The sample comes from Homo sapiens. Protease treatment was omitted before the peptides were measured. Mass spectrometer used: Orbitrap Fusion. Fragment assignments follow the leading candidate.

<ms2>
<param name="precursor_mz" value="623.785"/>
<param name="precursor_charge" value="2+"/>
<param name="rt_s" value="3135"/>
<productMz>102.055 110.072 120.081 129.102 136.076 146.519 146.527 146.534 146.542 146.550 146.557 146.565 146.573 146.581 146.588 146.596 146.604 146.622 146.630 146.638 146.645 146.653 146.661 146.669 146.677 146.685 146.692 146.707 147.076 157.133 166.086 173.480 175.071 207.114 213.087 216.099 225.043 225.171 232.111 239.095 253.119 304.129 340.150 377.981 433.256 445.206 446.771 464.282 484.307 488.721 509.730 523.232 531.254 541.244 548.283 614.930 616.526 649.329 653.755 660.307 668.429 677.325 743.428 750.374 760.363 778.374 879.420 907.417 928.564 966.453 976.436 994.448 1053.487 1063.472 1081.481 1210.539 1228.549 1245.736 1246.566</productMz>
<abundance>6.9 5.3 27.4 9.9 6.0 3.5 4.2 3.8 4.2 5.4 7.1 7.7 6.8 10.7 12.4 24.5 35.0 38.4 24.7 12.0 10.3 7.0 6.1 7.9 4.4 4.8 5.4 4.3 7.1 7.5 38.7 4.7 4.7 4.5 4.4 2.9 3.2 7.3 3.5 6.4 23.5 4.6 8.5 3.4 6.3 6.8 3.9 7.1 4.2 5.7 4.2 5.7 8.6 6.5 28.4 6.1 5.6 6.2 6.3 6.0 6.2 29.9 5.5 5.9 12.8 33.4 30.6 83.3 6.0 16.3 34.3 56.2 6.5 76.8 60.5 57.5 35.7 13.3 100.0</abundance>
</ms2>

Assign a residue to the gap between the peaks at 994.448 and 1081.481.
Taking the difference yields 87.033, in agreement with serine (S), residue mass 87.032.

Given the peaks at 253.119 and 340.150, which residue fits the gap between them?
That is a gap of 87.031, so it matches serine (S) (residue mass 87.032).

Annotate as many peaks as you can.
166.086 is y1 | 253.119 is y2 | 340.150 is y3 | 433.256 is b3 | 548.283 is b4 | 677.325 is b5 | 778.374 is b6 | 907.417 is b7 | 994.448 is b8 | 1081.481 is b9 | 541.244 is b9++ | 531.254 is b4-NH3 | 760.363 is b6-H2O | 445.206 is b7-H2O++ | 976.436 is b8-H2O | 488.721 is b8-H2O++ | 1063.472 is b9-H2O | 649.329 is a5 | 750.374 is a6 | 879.420 is a7 | 966.453 is a8 | 1053.487 is a9 | 1246.566 is parent | 147.076 is int. SS-CO | 175.071 is int. SS | 102.055 is immonium E | 120.081 is immonium F | 136.076 is immonium Y

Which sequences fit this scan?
{"RLYDETESSF": "firm"}

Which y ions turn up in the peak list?
y1, y2 and y3.

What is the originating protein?
Meiosis-specific with OB domain-containing protein (MEIOB, Q8N635), residues 197 to 206.

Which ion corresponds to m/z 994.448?
Identity of m/z 994.448: b8 - the first 8 residues (RLYDETES), charge 1+.